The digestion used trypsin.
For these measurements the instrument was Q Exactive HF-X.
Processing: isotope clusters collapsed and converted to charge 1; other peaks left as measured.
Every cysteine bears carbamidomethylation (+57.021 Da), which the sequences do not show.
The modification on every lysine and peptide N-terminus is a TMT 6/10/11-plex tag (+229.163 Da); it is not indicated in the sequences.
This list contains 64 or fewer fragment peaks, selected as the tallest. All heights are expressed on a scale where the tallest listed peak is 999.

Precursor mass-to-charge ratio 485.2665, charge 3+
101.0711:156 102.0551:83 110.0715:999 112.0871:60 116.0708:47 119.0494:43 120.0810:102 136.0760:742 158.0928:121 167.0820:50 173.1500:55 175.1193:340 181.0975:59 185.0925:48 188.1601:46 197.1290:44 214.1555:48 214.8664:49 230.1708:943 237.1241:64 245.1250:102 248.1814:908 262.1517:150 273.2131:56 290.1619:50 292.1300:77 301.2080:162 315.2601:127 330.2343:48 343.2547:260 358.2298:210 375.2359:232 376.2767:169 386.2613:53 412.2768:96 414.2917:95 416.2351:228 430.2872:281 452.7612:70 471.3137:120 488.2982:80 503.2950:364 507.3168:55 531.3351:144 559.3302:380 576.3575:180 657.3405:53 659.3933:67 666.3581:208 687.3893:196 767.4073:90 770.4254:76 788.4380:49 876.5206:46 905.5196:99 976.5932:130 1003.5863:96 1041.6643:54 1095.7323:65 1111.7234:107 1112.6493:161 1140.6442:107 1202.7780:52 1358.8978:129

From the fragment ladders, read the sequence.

Precursor: m/z 485.2665; charge: 3+; neutral mass: 1452.778 Da.

y ions, from the C-terminus, starting at water plus a proton (19.018):
y1 175.1193: +156.1015 = R
y2 262.1517: +87.0324 = S
y3 375.2359: +113.0842 = L/I
y4 503.2950: +128.0591 = Q
y5 666.3581: +163.0631 = Y
y6 767.4073: +101.0492 = T
Final y -> MH+: 686.38 = an open gap

b series, read from the N-terminus, beginning at a proton (1.007):
b1 343.2547: +342.2474 = L/I with the terminal +229.16
b2 430.2872: +87.0325 = S
b3 559.3302: +129.0430 = E
b4 687.3893: +128.0591 = Q
b5 788.4380: +101.0487 = T

The match is the peptide ISEQTYQLSR. Its calculated mass is 1452.778 Da. Telling L from I takes more than these masses.

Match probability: 0.99
Annotated peaks: {"cleaved tag": 230.1708, "immonium Y": 136.0760, "b3": 559.3302, "y4": 503.2950, "y1": 175.1193, "b2": 430.2872, "b1": 343.2547, "y3": 375.2359, "y5": 666.3581, "b4": 687.3893, "immonium Q": 101.0711, "y2": 262.1517, "a3": 531.3351, "a1": 315.2601, "y1-NH3": 158.0928, "y2-NH3": 245.1250, "b2-H2O": 412.2768, "y6": 767.4073, "immonium E": 102.0551, "b5-H2O": 770.4254, "a4": 659.3933, "immonium R-NH3": 112.0871, "b5": 788.4380}